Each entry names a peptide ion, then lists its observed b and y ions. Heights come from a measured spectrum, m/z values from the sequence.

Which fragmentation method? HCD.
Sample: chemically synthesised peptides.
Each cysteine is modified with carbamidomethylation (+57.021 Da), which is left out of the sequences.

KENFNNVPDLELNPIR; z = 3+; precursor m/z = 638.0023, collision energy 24
175.12 : 3 "y1"
306.70 : 1 "y5++"
317.15 : 2 "b5++"
372.19 : 2 "b3"
374.17 : 36 "b6++"
385.26 : 20 "y3"
423.71 : 11 "b7++"
427.76 : 2 "y7++"
499.30 : 25 "y4"
519.26 : 3 "b4"
533.80 : 100 "y9++"
583.33 : 3 "y10++"
586.29 : 2 "b10++"
612.38 : 27 "y5"
633.30 : 8 "b5"
650.81 : 4 "b11++"
707.35 : 1 "b12++"
741.43 : 17 "y6"
747.34 : 61 "b6"
812.90 : 3 "b14++"
846.41 : 41 "b7"
854.51 : 10 "y7"
969.54 : 9 "y8"
1058.49 : 6 "b9"
1066.59 : 86 "y9"
1171.57 : 2 "b10"
1300.62 : 4 "b11"

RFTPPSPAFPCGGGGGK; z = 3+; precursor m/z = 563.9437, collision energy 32
147.11 : 7 "y1"
204.13 : 2 "y2"
251.64 : 5 "b4++"
261.16 : 1 "y3"
300.17 : 2 "b5++"
304.18 : 2 "b2"
318.18 : 2 "y4"
343.68 : 2 "b6++"
345.16 : 46 "y8++"
375.20 : 3 "y5"
392.21 : 6 "b7++"
405.22 : 15 "b3"
418.69 : 6 "y9++"
427.73 : 6 "b8++"
432.22 : 18 "y6"
501.26 : 2 "b9++"
502.73 : 5 "y11++"
592.25 : 21 "y7"
686.36 : 38 "b6"
689.30 : 100 "y8"
783.41 : 2 "b7"
836.37 : 14 "y9"
854.45 : 47 "b8"
907.41 : 6 "y10"
1001.52 : 11 "b9"
1004.46 : 5 "y11"
1091.49 : 1 "y12"

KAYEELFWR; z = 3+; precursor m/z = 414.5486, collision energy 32
175.12 : 45 "y1"
200.14 : 4 "b2"
254.64 : 7 "y3++"
361.20 : 61 "y2"
363.20 : 12 "b3"
492.25 : 15 "b4"
508.27 : 100 "y3"
621.29 : 14 "b5"
621.35 : 9 "y4"
734.37 : 7 "b6"
750.39 : 2 "y5"